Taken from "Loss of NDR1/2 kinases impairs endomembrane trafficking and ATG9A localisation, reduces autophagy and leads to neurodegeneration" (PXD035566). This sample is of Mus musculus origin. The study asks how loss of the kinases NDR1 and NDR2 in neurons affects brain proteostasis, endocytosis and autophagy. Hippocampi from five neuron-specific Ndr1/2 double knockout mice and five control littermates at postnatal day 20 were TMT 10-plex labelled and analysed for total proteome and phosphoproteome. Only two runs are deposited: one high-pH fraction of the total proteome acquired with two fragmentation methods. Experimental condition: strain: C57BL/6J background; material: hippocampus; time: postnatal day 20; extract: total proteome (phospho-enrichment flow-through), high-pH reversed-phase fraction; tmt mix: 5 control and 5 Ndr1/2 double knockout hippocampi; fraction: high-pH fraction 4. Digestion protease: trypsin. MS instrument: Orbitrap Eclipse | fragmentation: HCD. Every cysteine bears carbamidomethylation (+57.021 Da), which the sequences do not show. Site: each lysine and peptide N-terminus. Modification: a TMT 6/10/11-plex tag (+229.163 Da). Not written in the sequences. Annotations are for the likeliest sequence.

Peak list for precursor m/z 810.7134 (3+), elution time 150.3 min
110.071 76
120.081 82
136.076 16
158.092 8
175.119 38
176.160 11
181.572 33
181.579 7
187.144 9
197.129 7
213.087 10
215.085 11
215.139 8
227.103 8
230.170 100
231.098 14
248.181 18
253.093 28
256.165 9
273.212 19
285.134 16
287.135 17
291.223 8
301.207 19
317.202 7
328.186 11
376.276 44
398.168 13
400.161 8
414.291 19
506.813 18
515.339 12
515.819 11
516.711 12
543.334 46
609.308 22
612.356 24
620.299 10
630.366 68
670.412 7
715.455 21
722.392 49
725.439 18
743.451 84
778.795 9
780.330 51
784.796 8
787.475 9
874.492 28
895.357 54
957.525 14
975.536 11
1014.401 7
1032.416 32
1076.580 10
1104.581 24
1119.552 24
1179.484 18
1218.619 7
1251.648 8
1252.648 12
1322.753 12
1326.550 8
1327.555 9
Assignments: y1 +R 175.119; y5 620.299; y6 +C 780.330; y7 +D 895.357; y8 +H 1032.416; y8^2 516.711; y9 +F 1179.484; y10 +F 1326.550; b1 +A 301.207; b2 +L 414.291; b3 +E 543.334; b4 +S 630.366; b5 +L 743.451; b6 +M 874.492; b7 +T 975.536; b8 +E 1104.581; b9 +F 1251.648; y1-NH3 158.092; y2-NH3 287.135; y8-H2O 1014.401; b4-H2O 612.356; b5-H2O 725.439; b7-H2O 957.525; a1 273.212; a3 515.339; a5 715.455; a8 1076.580; int. TE-H2O 213.087; int. TE 231.098; int. HD 253.093; int. FH 285.134; int. FHD 400.161; immonium H 110.071; immonium F 120.081; tag ion 230.170; b9 13C 1252.648; y10 13C 1327.555
Candidate sequences:
  ALESLMTEFFHDCTTNER (prob. 99%)
Modifications: only the fixed ones
Formula: C101[13C]4H161N26[15N]O35S2
Calculated monoisotopic mass: 2429.1194 Da
Precursor error: -0.4 ppm
Cleavages seen: 14 of 17
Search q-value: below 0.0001
Protein's organism: Mus musculus
Precursor neutral mass: 2429.118 Da